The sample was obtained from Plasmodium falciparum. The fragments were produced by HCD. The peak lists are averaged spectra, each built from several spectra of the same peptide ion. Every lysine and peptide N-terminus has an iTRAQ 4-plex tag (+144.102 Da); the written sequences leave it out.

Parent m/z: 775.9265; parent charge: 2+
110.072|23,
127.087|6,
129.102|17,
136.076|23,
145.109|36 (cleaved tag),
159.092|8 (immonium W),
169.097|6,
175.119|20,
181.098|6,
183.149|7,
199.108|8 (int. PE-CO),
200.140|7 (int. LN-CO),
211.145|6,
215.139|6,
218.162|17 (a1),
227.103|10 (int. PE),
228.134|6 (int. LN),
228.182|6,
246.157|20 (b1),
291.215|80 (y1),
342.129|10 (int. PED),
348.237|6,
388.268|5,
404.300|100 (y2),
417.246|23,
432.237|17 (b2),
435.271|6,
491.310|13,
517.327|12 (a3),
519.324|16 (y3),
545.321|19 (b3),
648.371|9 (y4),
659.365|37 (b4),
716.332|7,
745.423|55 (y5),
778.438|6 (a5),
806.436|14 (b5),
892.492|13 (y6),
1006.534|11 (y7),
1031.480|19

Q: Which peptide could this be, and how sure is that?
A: TWLNFPEDIK - 0.99